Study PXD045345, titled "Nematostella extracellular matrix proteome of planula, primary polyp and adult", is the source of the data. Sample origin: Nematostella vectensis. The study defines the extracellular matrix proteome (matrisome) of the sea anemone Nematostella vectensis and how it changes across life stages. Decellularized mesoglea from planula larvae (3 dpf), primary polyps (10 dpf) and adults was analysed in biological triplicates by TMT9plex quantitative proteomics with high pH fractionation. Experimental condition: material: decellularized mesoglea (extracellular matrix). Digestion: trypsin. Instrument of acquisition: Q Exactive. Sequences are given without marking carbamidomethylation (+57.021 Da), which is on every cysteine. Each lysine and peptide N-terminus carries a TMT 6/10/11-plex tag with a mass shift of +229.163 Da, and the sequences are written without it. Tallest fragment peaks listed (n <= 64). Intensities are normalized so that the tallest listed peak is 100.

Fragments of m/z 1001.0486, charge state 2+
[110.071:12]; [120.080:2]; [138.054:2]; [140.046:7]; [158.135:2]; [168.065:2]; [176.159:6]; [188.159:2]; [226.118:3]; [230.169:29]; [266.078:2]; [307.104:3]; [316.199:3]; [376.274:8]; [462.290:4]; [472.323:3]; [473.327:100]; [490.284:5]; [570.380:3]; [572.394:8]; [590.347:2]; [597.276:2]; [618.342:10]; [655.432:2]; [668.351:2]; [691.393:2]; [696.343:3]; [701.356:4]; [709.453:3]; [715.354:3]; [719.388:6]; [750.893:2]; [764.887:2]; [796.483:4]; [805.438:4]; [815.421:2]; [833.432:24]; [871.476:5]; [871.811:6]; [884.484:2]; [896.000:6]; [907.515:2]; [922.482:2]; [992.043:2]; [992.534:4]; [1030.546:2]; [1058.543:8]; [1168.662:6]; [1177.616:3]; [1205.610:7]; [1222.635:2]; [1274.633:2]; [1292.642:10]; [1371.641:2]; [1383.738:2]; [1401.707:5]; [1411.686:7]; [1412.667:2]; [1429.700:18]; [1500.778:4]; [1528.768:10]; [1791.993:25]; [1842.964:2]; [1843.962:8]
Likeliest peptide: PYQTNPQFSHVPK
Estimated probability: 99%
Monoisotopic mass: 2000.0885 Da | Error: -2.9 ppm | Explained intensity: 75% | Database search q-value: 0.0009 | Neutral mass: 2000.083 Da
Assignments: [(376.274, "y1"), (473.327, "y2"), (572.394, "y3"), (709.453, "y4"), (796.483, "y5"), (1168.662, "y8"), (490.284, "b2"), (618.342, "b3"), (719.388, "b4"), (833.432, "b5"), (1058.543, "b7"), (1205.610, "b8"), (1292.642, "b9"), (1429.700, "b10"), (715.354, "b10++"), (1528.768, "b11"), (764.887, "b11++"), (815.421, "b5-H2O"), (1274.633, "b9-H2O"), (1411.686, "b10-H2O"), (1412.667, "b10-NH3"), (462.290, "a2"), (590.347, "a3"), (691.393, "a4"), (805.438, "a5"), (1030.546, "a7"), (1177.616, "a8"), (1401.707, "a10"), (1500.778, "a11"), (992.043, "precursor-H2O++"), (992.534, "precursor-NH3++"), (226.118, "PQ internal"), (597.276, "PQFSH internal"), (696.343, "PQFSHV internal"), (110.071, "imm(H)"), (120.080, "imm(F)"), (230.169, "whole tag")]